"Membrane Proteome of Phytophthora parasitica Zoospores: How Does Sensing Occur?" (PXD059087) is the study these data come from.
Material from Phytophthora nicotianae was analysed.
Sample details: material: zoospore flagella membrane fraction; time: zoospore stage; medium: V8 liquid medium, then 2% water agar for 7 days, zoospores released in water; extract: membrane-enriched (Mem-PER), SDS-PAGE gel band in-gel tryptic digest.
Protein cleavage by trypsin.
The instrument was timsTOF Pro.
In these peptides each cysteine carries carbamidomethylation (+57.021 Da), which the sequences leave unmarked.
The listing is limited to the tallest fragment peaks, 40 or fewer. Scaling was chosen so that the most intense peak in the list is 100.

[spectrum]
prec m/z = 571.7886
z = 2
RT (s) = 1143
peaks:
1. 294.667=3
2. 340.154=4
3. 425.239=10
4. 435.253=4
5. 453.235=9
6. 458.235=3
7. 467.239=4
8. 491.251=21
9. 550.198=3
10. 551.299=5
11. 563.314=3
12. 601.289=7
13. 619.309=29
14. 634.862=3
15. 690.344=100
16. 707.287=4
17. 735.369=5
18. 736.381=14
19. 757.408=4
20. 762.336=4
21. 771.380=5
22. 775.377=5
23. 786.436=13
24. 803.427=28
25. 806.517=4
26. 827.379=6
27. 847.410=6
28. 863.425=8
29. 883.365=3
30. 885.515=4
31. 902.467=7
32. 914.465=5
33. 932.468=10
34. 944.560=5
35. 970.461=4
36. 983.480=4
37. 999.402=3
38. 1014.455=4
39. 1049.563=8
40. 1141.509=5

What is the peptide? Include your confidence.
[-17.0265]-QVEIAQSEGAK
Est. probability: 0.99
Next best: none

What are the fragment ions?
340.154: b3 | 425.239: a4 | 453.235: b4 | 491.251: y5 | 601.289: y6-H2O | 619.309: y6 | 690.344: y7 | 803.427: y8 | 914.465: y9-H2O | 932.468: y9

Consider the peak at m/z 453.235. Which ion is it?
m/z 453.235, ion b4, the first 4 residues (QVEI), charge 1+.